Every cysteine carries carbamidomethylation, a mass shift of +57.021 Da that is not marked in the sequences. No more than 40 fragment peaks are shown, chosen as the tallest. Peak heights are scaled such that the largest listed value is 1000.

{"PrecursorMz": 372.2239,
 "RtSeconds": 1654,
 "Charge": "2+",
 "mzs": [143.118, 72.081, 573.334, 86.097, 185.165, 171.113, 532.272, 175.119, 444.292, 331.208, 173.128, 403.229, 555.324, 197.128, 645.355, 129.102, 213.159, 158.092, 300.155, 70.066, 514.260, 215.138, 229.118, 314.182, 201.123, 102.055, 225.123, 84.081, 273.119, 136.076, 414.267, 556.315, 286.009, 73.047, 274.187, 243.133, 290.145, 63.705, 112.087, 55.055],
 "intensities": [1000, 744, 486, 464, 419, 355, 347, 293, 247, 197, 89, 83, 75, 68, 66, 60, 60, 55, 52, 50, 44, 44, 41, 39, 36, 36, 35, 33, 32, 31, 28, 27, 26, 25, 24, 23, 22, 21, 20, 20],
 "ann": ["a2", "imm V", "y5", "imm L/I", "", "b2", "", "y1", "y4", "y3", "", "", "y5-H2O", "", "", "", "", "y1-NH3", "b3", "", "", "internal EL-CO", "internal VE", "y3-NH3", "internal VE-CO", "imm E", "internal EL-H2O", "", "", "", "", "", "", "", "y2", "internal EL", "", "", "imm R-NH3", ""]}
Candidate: AVELGVR
Certainty: 99%
Error: -0.7 ppm
Explained intensity: 73%
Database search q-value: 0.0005
Neutral mass: 742.433 Da

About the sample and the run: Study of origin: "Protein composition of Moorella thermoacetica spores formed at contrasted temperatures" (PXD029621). Species sampled: Moorella thermoacetica ATCC 39073. Recorded for this sample: strain: ATCC 39073; material: spores; treatment: sporulation at 55 °C; medium: meat liver agar; extract: total spore protein extract. Enzyme used for proteolysis: trypsin. The spectra come from Exactive Plus, and fragmentation was by HCD.